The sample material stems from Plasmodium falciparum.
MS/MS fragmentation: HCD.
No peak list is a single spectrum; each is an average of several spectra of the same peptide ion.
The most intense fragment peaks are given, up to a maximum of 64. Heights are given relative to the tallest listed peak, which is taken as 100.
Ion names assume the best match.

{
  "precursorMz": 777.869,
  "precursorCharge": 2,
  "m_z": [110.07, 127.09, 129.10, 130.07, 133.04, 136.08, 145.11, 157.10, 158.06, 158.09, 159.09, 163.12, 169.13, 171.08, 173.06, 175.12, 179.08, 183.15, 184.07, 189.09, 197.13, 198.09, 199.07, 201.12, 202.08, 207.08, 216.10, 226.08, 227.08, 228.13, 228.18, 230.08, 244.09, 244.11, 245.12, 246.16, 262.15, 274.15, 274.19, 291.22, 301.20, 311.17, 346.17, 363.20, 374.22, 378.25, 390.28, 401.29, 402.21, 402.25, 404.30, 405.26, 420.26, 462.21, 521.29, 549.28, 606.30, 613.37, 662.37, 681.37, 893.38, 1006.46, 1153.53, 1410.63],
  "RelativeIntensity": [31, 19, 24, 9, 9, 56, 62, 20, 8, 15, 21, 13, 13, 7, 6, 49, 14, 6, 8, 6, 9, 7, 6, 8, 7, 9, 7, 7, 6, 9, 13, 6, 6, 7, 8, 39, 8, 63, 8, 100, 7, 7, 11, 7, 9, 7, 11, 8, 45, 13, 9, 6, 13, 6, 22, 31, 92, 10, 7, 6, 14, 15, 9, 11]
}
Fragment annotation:
m/z 175.12: y1
m/z 262.15: y2
m/z 363.20: y3
m/z 606.30: y5
m/z 893.38: y8
m/z 1153.53: y10
m/z 274.15: b1
m/z 402.21: b2
m/z 549.28: b3
m/z 662.37: b4
m/z 1006.46: b8
m/z 158.09: y1-NH3
m/z 245.12: y2-NH3
m/z 346.17: y3-NH3
m/z 246.16: a1
m/z 374.22: a2
m/z 521.29: a3
m/z 171.08: int TS-H2O
m/z 173.06: int DG
m/z 189.09: int TS
m/z 230.08: int GDG
m/z 244.11: int GW
m/z 159.09: imm. W
m/z 145.11: cleaved tag
Assignment: (+144.10)-EQFLDGDGWTSR
Probability correct: 99%
Mods: an iTRAQ 4-plex tag on the N-terminus | Chemical formula: C65[13C]3H99N18[15N]O23 | Bonds covered: 9 of 11 | Order not fixed by the main ion series: D5-D7